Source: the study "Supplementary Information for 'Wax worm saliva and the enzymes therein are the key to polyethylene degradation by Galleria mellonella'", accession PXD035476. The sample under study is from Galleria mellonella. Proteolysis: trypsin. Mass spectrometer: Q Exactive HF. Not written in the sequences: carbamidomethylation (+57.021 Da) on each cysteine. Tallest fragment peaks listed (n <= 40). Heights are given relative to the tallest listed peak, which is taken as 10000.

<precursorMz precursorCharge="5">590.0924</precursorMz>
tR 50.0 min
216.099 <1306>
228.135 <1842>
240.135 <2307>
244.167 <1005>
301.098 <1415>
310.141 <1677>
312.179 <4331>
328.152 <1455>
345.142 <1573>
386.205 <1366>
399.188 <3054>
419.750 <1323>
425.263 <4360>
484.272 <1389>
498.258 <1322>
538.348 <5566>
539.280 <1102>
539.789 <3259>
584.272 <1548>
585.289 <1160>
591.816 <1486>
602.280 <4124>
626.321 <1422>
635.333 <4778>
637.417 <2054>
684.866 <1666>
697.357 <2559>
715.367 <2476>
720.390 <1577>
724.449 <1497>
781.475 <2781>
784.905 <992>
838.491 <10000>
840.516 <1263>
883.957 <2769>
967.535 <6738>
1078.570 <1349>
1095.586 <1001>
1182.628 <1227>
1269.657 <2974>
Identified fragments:
312.179 y2
425.263 y3
538.348 y4
637.417 y5
724.449 y6
781.475 y7
838.491 y8
419.750 y8++
967.535 y9
484.272 y9++
1095.586 y10
1182.628 y11
591.816 y11++
1269.657 y12
635.333 y12++
684.866 y13++
720.390 y14++
784.905 y15++
883.957 y17++
386.205 b4
602.280 b6
715.367 b7
1078.570 y10-NH3
539.789 y10-NH3++
240.135 b3-H2O
584.272 b6-H2O
697.357 b7-H2O
216.099 int SQ
228.135 int VQ
310.141 int PTE-H2O
328.152 int PTE
345.142 int QTD
399.188 int PTEA
498.258 int PTEAV
585.289 int PTEAVS
Suggested sequence: ASVQTDIFGTCPTEAVSSQEGGSVLLHR (99%)
Molecular formula: C124H200N36O45S; Theoretical neutral mass: 2945.4189 Da; Precursor mass error: +2.3 ppm; Intensity explained: 94%; Bond coverage: 18 of 27; Protein's organism: Galleria mellonella; Order not fixed by the main ion series: A1-Q4, T5-D6, F8-C11, P12-T13, H27-R28